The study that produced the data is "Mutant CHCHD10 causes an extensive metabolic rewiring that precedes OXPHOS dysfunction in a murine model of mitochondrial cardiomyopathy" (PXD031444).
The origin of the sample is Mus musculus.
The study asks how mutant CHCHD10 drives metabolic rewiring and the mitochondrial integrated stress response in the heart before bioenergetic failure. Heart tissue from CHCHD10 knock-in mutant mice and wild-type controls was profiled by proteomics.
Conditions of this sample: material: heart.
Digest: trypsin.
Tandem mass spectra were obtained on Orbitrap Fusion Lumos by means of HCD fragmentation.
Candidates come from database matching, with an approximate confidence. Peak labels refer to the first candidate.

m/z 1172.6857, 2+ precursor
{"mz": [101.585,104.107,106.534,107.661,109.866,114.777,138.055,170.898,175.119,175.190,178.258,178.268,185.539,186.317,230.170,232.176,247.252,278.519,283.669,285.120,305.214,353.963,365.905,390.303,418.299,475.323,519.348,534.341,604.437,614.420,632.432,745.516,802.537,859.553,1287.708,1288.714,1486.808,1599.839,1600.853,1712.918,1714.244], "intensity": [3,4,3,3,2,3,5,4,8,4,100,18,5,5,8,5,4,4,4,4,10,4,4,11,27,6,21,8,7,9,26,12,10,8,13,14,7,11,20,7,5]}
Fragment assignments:
175.119: y1
534.341: y4
1287.708: y12
1599.839: y16
418.299: b1
519.348: b2
632.432: b3
745.516: b4
802.537: b5
859.553: b6
614.420: b3-H2O
390.303: a1
604.437: a3
305.214: tag ion
1288.714: y12 M+1
1600.853: y16 M+1
Sequence: [+304.2071]-LTLLGGPTPNTGAALEFVLR (confidence 90%)
Modifications: a TMTpro tag on the N-terminus
Calculated mass: 2343.3487 Da
Error: +3.5 ppm
Bond coverage: 9 of 19
Protein: Collagen alpha-3(VI) chain (Col6a3, E9PWQ3)
Position in protein: 1095-1114
Taxon: Mus musculus
Neutral mass: 2343.357 Da